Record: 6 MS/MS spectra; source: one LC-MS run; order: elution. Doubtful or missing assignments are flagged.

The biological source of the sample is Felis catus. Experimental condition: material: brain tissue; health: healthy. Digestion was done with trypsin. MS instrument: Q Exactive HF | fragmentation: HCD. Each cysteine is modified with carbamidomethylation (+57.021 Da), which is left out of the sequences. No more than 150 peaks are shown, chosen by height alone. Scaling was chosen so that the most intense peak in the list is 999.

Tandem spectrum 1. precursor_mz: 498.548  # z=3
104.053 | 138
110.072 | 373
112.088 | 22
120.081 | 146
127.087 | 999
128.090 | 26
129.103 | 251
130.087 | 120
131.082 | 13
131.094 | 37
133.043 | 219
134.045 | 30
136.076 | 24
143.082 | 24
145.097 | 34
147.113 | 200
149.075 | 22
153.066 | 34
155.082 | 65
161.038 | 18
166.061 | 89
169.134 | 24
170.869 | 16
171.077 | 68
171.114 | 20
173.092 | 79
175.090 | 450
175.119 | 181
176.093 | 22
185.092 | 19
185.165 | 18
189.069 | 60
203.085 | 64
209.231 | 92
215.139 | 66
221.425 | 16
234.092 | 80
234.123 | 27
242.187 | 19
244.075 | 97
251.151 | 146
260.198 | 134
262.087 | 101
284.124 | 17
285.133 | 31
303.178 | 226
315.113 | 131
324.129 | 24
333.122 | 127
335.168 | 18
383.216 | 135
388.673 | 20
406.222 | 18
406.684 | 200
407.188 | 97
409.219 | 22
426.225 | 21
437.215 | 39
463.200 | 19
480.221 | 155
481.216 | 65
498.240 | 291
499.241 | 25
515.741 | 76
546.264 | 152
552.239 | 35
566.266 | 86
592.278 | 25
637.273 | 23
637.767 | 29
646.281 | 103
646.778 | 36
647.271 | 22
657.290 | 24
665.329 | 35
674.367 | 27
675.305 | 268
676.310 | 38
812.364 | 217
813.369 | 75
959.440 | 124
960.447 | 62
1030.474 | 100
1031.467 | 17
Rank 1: AMCTAFHENEQR (99%)
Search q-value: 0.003; Protein: Albumin (ALB, P49064); Protein positions: 146-157; Specificity: one end was not made by the enzyme; Order not shown by the fragments: A1-M2, N9-E10
Peak annotations:
a2: 175.090
imm(H): 110.072
y5: 675.305
y2: 303.178
imm(C(cam)): 133.043
y6: 812.364
y6^2: 406.684
y1: 175.119
y7^2: 480.221
y4: 546.264
imm(F): 120.081
imm(M): 104.053
int CTA-H2O: 315.113
int CTA: 333.122
y7: 959.440
y10^2: 646.281
int CT: 262.087
y8: 1030.474
y6^2 M+1: 407.188
int CT-H2O: 244.075
y9^2: 566.266
int CT-CO: 234.092
int TA: 173.092
y8^2: 515.741
y6 M+1: 813.369
int TA-H2O: 155.082
b2: 203.085
y7 M+1: 960.447
y5 M+1: 676.310
y10^2 M+1: 646.778
int TA-CO: 145.097
int FH: 285.133
imm(C(cam)) M+1: 134.045
y10-NH3^2: 637.767
y5-H2O: 657.290
y10-H2O^2: 637.273
a2 M+1: 176.093
imm(R-NH3): 112.088

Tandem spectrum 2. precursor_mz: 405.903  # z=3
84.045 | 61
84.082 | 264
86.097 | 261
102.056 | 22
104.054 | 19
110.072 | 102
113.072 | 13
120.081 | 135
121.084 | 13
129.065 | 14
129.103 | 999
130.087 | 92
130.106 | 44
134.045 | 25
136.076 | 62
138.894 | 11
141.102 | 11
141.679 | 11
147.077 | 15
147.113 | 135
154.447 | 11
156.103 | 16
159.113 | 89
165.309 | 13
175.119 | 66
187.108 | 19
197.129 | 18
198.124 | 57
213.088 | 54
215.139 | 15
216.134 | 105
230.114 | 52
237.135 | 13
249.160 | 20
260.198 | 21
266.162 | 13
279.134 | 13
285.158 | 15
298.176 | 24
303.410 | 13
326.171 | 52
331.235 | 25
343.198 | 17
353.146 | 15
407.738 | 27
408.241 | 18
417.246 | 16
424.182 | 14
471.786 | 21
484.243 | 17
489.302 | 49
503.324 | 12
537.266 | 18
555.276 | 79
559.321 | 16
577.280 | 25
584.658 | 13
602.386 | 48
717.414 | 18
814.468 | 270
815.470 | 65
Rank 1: VSSKPDLSAALK (99%)
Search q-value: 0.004; Protein: Neurofilament light polypeptide (NEFL, A0ABI7YWN3); Protein positions: 270-281; Specificity: one end was not made by the enzyme; Order not shown by the fragments: V1-S2, S8-A9
Peak annotations:
y1-H2O: 129.103
y8: 814.468
imm(K-NH3): 84.082
imm(L/I): 86.097
y1: 147.113
y1-NH3: 130.087
a2: 159.113
int PDLSAA: 555.276
y8 M+1: 815.470
int SAA: 230.114
int PDL: 326.171
y5: 489.302
y6: 602.386
y1-H2O M+1: 130.106
y8^2: 407.738
y3: 331.235
y9^2: 471.786
y2: 260.198
b2: 187.108
y7: 717.414
y8^2 M+1: 408.241
int LSAA: 343.198
int PDLSA: 484.243

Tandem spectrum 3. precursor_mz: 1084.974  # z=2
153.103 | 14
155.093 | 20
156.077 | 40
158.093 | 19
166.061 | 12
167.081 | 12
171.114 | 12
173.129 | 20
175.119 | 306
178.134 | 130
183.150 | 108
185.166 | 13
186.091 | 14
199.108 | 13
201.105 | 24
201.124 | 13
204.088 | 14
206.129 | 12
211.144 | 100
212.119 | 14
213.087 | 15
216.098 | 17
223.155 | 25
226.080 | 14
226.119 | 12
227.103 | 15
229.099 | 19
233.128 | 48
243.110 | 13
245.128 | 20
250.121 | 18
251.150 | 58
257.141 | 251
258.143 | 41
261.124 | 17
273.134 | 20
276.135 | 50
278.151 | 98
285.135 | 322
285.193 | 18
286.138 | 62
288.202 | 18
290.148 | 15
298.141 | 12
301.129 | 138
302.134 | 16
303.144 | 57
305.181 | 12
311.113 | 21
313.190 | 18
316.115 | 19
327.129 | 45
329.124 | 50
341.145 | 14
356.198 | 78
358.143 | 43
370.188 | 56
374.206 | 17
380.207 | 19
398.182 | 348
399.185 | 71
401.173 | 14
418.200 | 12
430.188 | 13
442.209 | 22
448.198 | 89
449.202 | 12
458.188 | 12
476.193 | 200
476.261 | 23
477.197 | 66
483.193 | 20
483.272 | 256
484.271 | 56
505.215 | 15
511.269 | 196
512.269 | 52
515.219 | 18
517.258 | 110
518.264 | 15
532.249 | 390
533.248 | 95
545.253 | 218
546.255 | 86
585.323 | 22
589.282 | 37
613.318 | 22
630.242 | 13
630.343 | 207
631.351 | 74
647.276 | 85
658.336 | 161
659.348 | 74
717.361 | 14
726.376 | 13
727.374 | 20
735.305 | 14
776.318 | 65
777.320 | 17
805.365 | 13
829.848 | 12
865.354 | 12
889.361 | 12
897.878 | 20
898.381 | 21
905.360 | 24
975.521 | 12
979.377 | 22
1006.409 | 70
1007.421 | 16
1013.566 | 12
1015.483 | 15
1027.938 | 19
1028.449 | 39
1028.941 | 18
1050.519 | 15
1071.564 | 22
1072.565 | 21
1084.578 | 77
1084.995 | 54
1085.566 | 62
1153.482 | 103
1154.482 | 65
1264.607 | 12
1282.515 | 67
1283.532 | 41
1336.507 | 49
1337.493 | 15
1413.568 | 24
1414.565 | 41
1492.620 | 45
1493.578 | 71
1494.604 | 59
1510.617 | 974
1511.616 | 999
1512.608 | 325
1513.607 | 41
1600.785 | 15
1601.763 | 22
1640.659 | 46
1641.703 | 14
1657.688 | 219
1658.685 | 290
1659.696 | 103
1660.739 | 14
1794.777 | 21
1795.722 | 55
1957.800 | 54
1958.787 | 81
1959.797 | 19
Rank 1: IPYHFPMEFTEEDNQDR picked at isotope +1 (99%)
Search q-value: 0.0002; Protein: Clusterin (CLU, A0ABI7ZKA1); Protein positions: 275-291; Order not shown by the fragments: none
Peak annotations:
y12 M+1: 1511.616
y12: 1510.617
y4: 532.249
int PYH: 398.182
y12 M+2: 1512.608
y1: 175.119
y13 M+1: 1658.685
a4: 483.272
y13: 1657.688
int PYHF: 545.253
a5: 630.343
b4: 511.269
b5: 658.336
a2: 183.150
y9: 1153.482
y13 M+2: 1659.696
b2: 211.144
y4 M+1: 533.248
int YHF: 448.198
int PYHF M+1: 546.255
y5: 647.276
y15 M+1: 1958.787
b3-H2O: 356.198
a5 M+1: 631.351
y12-NH3: 1493.578
int PYH M+1: 399.185
y8: 1006.409
y10: 1282.515
y6: 776.318
y9 M+1: 1154.482
a4 M+1: 484.271
y15: 1957.800
b4 M+1: 512.269
y13-NH3: 1640.659
y12-H2O: 1492.620
int PME: 358.143
y12 M+3: 1513.607
y11 M+1: 1414.565
y16^2 M+1: 1028.449
y7: 905.360
y11: 1413.568
y14^2 M+1: 898.381
y14^2: 897.878
y15 M+2: 1959.797
y1-NH3: 158.093
y16^2: 1027.938
y16^2 M+2: 1028.941
y4-NH3: 515.219
b3: 374.206
y6 M+1: 777.320
y8 M+1: 1007.421
int FPME: 505.215
y2: 290.148
b8: 1015.483
int PMEFTE: 735.305
y3-NH3: 401.173
y5-NH3: 630.242
y3: 418.200
int YHF M+1: 449.202
y14-NH3^2: 889.361

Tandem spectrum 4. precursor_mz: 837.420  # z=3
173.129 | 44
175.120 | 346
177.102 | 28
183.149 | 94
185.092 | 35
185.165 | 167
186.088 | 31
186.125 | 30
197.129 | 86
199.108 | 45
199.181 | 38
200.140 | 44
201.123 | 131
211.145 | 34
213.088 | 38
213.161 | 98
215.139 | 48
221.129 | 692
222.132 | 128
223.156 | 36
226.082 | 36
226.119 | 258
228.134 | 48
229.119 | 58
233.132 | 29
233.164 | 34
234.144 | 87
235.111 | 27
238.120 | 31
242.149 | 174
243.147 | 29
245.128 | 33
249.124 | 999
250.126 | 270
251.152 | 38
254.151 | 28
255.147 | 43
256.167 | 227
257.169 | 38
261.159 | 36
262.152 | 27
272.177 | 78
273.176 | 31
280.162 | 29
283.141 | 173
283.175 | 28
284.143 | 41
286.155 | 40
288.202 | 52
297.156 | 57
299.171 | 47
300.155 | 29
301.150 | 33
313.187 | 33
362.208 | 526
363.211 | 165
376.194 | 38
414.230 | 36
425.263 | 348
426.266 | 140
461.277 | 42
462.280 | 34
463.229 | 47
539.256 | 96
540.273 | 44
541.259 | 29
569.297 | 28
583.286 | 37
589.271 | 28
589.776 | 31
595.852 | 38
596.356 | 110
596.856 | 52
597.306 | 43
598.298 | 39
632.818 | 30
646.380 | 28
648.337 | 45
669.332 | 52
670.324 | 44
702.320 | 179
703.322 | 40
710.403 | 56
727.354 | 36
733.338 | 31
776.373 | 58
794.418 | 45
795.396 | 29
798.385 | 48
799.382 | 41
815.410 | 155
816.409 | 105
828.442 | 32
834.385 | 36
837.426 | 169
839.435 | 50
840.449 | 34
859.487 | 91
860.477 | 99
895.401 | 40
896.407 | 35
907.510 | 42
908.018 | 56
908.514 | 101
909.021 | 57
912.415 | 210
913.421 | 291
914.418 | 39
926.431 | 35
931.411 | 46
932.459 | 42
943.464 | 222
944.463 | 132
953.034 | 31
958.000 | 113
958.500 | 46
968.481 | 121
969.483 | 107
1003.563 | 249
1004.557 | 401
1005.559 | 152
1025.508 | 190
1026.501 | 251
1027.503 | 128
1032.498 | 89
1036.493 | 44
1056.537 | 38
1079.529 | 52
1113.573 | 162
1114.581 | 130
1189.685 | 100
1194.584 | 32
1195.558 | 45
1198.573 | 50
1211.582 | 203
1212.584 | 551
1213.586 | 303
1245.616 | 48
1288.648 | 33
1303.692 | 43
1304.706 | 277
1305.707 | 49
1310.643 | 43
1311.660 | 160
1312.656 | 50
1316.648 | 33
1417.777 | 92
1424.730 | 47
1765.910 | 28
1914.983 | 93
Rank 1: LQAFHIEEPQAMGLQLYYNSR picked at isotope +2 (60%); LQAFHIEEPQ[+0.9840]AMGLQLYYNSR picked at isotope +1 (40%)
The extra dalton could be deamidation or an isotope peak.
Protein: Serpin B10 (SERPINB10, A0ABI7X796); Protein positions: 225-245
Peak annotations for the leading candidate:
y1: 175.120
y7: 943.464
y5: 702.320
b2: 242.149
y9: 1113.573
y6: 815.410
y7 M+1: 944.463
y9 M+1: 1114.581
b8: 968.481
b8 M+1: 969.483
y6 M+1: 816.409
y4: 539.256
b6: 710.403
b7: 839.435
y6-NH3: 798.385
y7-H2O^2: 463.229
b5: 597.306
y6-NH3 M+1: 799.382
y5 M+1: 703.322
y8: 1056.537
y3: 376.194
y7-NH3: 926.431
b3: 313.187
y2-NH3: 245.128
b11^2: 632.818
y2: 262.152

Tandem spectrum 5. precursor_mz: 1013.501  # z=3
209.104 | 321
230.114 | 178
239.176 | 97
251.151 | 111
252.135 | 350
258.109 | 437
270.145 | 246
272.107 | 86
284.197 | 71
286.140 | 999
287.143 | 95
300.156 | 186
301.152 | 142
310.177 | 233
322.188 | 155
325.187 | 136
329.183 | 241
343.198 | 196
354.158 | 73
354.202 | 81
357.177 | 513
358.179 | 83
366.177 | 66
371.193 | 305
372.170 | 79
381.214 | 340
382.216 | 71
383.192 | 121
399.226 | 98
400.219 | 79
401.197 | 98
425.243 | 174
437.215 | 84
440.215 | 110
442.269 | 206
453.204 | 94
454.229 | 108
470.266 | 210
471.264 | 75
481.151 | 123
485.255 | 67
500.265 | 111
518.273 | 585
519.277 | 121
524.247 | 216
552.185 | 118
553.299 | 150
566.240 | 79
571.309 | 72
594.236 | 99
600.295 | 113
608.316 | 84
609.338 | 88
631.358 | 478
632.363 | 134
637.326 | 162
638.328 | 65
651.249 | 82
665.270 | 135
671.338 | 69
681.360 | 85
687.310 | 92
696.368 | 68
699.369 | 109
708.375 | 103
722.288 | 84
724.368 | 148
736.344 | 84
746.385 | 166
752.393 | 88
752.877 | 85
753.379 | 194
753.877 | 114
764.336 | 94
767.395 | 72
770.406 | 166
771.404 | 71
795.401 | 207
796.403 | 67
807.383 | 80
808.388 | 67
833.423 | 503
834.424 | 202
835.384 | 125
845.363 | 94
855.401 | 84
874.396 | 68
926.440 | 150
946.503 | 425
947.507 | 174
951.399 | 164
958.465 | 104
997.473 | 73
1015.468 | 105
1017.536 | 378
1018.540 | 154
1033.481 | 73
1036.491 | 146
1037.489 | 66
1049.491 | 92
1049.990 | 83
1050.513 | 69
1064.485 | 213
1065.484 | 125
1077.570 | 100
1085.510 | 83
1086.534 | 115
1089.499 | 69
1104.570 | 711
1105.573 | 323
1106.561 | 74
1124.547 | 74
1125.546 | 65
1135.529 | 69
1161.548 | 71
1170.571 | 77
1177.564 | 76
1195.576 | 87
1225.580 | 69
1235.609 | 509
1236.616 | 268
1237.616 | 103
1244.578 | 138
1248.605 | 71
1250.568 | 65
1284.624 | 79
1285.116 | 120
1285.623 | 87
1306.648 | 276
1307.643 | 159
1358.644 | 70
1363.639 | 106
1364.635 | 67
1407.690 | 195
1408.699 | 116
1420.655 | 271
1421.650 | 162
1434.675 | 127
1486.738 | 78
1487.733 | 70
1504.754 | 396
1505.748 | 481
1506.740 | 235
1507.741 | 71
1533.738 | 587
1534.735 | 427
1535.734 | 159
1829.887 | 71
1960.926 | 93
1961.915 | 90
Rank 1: unassigned

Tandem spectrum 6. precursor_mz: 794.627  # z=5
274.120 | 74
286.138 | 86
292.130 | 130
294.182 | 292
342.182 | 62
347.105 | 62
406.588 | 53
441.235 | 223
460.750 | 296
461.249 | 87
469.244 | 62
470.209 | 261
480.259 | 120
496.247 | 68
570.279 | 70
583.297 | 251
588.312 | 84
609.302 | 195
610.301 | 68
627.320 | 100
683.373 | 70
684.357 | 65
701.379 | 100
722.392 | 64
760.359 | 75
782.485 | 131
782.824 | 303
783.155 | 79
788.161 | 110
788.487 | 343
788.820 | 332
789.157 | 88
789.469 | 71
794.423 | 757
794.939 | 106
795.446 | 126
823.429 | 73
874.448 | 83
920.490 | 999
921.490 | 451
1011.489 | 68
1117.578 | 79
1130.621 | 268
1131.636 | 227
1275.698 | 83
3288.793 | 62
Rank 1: ILTSANTLYQVIANRPALLDCAFFGSPLPTIEWFK picked at isotope +2 (50%); ILTSANTLYQVIAN[+0.9840]RPALLDCAFFGSPLPTIEWFK picked at isotope +1 (10%)
The extra dalton could be deamidation or an isotope peak.
Peak annotations for the leading candidate:
y7: 920.490
y7 M+1: 921.490
y7^2: 460.750
y2: 294.182
y9: 1130.621
b6-NH3: 583.297
int PTIE: 441.235
y4: 609.302
int YQ: 292.130
y3: 480.259
b7: 701.379
y7^2 M+1: 461.249
y6: 823.429
b7-H2O: 683.373
y4 M+1: 610.301
b7-NH3: 684.357
y5: 722.392